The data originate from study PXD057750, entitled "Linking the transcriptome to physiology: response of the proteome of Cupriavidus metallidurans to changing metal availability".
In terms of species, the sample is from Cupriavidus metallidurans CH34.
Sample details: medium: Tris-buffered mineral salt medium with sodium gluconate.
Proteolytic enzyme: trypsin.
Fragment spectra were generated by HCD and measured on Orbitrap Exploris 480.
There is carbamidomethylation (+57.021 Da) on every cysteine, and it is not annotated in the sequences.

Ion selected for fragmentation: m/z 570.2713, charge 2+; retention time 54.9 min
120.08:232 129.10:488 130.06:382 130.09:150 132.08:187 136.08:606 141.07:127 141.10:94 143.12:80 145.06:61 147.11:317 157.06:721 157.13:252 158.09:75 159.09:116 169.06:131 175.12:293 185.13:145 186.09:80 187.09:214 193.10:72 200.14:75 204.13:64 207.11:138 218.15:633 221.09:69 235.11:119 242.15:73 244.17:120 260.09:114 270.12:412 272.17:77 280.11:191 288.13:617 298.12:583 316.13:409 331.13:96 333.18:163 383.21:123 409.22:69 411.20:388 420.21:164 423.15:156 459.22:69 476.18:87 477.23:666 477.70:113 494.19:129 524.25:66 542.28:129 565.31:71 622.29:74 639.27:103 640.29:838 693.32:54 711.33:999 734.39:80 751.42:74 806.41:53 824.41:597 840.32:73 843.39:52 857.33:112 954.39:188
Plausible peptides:
#1 EWLAYGSDAK | 99%
Calculated mass: 1138.5295 Da | Precursor error: -1.3 ppm | Bond coverage: 8 of 9 | Observed mass: 1138.528 Da | Order not fixed by the main ion series: E1-W2
Peak assignments: 129.10 (y1-H2O); 130.09 (y1-NH3); 136.08 (immonium Y); 145.06 (GS internal); 147.11 (y1); 157.13 (LA-CO internal); 159.09 (immonium W); 185.13 (LA internal); 193.10 (YG-CO internal); 200.14 (y2-H2O); 207.11 (AY-CO internal); 218.15 (y2); 221.09 (YG internal); 235.11 (AY internal); 260.09 (GSD internal); 288.13 (a2); 298.12 (b2-H2O); 316.13 (b2); 331.13 (GSDA internal); 333.18 (y3); 411.20 (b3-H2O); 420.21 (y4); 423.15 (YGSD internal); 459.22 (y5-H2O); 477.23 (y5); 622.29 (y6-H2O); 640.29 (y6); 693.32 (y7-H2O); 711.33 (y7); 806.41 (y8-H2O); 824.41 (y8)